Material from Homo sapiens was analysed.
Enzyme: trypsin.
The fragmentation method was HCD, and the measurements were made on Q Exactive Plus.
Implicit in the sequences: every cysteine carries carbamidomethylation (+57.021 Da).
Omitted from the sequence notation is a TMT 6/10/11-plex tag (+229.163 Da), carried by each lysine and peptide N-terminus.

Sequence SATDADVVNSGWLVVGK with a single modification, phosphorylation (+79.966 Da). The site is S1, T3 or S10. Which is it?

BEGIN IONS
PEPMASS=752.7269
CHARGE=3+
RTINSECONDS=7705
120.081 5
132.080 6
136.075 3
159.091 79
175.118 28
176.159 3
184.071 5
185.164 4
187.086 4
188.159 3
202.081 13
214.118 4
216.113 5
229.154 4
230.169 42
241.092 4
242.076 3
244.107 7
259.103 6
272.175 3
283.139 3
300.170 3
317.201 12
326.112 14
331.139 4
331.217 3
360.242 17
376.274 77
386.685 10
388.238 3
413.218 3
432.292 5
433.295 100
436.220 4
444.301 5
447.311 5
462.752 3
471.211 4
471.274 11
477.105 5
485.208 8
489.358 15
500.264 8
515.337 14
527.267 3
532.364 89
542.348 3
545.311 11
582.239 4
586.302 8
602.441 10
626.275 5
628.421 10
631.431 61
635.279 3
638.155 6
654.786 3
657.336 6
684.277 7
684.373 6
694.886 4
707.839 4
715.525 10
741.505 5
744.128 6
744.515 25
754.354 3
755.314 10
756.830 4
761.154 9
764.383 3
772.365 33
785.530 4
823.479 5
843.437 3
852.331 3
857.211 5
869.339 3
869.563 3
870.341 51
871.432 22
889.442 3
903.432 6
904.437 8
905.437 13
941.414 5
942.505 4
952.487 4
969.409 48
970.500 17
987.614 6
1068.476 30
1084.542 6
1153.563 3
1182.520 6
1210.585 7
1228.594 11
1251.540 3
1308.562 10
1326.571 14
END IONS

The site of modification is T3; the peptide is SAT(ph)DADVVNSGWLVVGK. b1 at 317.201 and b2 at 388.238 can be matched with the modification on T3, but not with it on S1. Judged by b6 at 870.341, b7 at 969.409 and b8 at 1068.476, the fit is to T3 and not to S10.

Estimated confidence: probable, 85%
Lower-ranked matches: S(ph)ATDADVVNSGWLVVGK (unlikely, 10%)
Fragment annotation (first sequence):
433.295	y2
532.364	y3
159.091	immonium W
376.274	y1
631.431	y4
870.341	b6
969.409	b7
230.169	tag ion
772.365	b6-H3PO4
1068.476	b8
744.515	y5
871.432	b7-H3PO4
360.242	a2
1326.571	b11
515.337	y3-NH3
202.081	int. NS
317.201	b1
471.274	b3-H3PO4
1228.594	b11-H3PO4
1308.562	b11-H2O
755.314	b5
586.302	b4-H3PO4
684.277	b4
244.107	int. GW
1084.542	b9-H3PO4
657.336	b5-H3PO4
259.103	int. NSG
1182.520	b9
987.614	y7
941.414	a7
216.113	int. GW-CO
184.071	int. NS-H2O
214.118	int. VN
331.139	int. SGW
241.092	int. NSG-H2O
1251.540	b10-H2O
852.331	b6-H2O
272.175	int. WL-CO
388.238	b2
300.170	int. WL